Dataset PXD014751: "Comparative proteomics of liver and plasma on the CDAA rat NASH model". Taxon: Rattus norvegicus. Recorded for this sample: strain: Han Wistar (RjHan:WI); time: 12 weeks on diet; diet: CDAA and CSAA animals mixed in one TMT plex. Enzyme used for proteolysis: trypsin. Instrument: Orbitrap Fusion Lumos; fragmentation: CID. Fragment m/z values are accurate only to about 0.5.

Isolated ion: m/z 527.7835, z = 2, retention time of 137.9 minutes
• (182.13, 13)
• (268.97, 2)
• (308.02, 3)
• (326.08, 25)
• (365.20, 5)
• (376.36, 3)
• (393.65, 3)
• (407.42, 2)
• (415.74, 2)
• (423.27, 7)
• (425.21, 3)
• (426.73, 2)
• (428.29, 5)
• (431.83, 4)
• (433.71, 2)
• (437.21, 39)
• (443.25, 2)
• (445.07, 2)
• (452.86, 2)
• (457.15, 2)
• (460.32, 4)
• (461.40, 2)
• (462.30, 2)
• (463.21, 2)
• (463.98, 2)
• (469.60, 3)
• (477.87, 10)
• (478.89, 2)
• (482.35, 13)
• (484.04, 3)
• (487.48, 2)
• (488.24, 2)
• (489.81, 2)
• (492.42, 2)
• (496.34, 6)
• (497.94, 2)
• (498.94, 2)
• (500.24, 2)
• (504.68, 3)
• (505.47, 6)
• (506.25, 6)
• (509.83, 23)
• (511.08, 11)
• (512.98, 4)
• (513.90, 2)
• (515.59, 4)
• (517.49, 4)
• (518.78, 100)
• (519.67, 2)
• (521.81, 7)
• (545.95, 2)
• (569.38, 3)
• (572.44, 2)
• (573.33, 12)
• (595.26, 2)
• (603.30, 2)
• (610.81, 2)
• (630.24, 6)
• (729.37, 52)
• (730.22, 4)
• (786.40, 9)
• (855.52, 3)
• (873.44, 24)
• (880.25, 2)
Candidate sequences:
#1 (+229.16)-ETIGVGSY	99%
Modifications: a TMT 6/10/11-plex tag on the N-terminus | Chemical formula: C44[13C]4H76N9[15N]O16 | Theoretical neutral mass: 1053.5545 Da | Intensity explained: 57% | Taxon: Rattus norvegicus | Termini: one end was not made by the enzyme
Fragment matches: y1 182.13, y2 268.97, y3-H2O 308.02, y3 326.08, y4 425.21, b2 460.32, b2 iso1 461.40, y5 482.35, precursor-H2O++ 518.78, b3 573.33, b4 630.24, b5 729.37, b5 iso1 730.22, b6 786.40, b7-H2O 855.52, b7 873.44